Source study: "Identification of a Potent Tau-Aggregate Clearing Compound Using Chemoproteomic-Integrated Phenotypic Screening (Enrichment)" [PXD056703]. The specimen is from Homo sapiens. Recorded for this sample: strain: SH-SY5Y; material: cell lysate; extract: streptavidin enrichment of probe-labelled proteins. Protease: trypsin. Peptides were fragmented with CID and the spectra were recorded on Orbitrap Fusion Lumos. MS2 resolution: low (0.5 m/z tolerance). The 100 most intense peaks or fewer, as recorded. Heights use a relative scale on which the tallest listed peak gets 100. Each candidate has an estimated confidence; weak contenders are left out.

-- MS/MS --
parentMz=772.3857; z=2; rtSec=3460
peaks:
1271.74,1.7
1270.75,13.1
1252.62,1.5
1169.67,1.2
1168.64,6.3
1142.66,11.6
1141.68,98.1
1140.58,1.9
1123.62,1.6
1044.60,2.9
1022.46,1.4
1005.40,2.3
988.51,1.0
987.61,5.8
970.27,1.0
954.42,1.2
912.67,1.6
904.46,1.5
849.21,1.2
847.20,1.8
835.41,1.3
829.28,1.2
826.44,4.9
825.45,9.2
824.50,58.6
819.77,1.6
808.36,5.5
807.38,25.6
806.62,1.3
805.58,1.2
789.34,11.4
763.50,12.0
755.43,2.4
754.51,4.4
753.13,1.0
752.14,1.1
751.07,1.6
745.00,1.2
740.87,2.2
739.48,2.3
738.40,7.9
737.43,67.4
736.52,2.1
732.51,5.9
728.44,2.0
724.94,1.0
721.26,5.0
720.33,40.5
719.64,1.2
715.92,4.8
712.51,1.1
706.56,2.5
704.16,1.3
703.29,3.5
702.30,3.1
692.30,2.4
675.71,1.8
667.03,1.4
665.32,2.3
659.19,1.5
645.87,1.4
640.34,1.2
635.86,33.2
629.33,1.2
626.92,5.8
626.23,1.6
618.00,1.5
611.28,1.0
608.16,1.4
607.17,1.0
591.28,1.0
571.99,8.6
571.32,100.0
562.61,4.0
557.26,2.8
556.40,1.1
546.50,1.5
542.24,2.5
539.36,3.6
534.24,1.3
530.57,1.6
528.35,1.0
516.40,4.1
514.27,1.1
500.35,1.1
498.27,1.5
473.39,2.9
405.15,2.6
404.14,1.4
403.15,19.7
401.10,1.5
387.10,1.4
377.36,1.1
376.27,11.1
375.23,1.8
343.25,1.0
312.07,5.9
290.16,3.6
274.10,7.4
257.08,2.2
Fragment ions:
| m/z | ion |
|---|---|
| 257.08 | b(2)-NH3+ |
| 274.10 | b(2)+ |
| 376.27 | y(1)+ |
| 377.36 | y(1)+ 13C |
| 403.15 | b(3)+ |
| 404.14 | b(3)+ 13C |
| 539.36 | y(2)+ |
| 557.26 | b(5)+ |
| 571.32 | y(8)++ |
| 635.86 | y(9)++ |
| 692.30 | a(6)+ |
| 702.30 | b(6)-H2O+ |
| 703.29 | b(6)-NH3+ |
| 704.16 | b(6)-NH3+ 13C |
| 715.92 | y(10)++ |
| 720.33 | b(6)+ |
| 721.26 | b(6)+ 13C |
| 737.43 | y(4)+ |
| 738.40 | y(4)+ 13C |
| 763.50 | prec-H2O++ |
| 789.34 | b(7)-H2O+ |
| 807.38 | b(7)+ |
| 808.36 | b(7)+ 13C |
| 824.50 | y(5)+ |
| 825.45 | y(5)+ 13C |
| 987.61 | y(6)+ |
| 988.51 | y(6)+ 13C |
| 1005.40 | b(9)+ |
| 1044.60 | y(7)+ |
| 1141.68 | y(8)+ |
| 1142.66 | y(8)+ 13C |
| 1168.64 | b(10)+ |
| 1169.67 | b(10)+ 13C |
| 1270.75 | y(9)+ |
| 1271.74 | y(9)+ 13C |
Proposed peptides: {"IC[Carbamidomethyl]EPGYSPTYK[TMT6plex]": "99%"}
Modified residues: carbamidomethylation on C2 and a TMT 6/10/11-plex tag on K11 | Chemical formula: C67[13C]4H107N14[15N]O21S | Calculated monoisotopic mass: 1542.7591 Da | Error: -1.5 ppm | Cleavages seen: 9 of 10 | Measured neutral mass: 1542.757 Da